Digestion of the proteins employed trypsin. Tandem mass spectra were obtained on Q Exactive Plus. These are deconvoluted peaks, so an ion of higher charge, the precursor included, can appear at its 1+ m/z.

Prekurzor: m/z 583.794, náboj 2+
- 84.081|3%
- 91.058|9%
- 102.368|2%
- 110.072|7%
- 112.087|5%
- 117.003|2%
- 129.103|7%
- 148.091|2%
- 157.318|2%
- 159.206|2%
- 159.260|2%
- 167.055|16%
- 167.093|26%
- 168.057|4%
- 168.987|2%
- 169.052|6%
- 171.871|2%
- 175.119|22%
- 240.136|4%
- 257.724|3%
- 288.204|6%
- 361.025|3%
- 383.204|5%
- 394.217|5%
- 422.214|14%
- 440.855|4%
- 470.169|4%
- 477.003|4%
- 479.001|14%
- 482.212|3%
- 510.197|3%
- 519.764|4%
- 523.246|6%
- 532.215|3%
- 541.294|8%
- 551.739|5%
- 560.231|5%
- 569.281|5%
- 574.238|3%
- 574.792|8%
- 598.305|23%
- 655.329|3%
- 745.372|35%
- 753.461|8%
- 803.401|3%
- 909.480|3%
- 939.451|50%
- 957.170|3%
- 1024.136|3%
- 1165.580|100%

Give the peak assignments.
939.451 y7+, 745.372 y6+, 598.305 y5+, 175.119 y1+, 422.214 b4+, 574.792 parent-H2O++, 110.072 immonium H, 394.217 a4+, 569.281 b5+, 112.087 immonium R-NH3, 519.764 y8++

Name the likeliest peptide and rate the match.
1) AGVH(+57.02)FGHQTR (confidence 90%)

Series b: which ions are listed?
b4 and b5.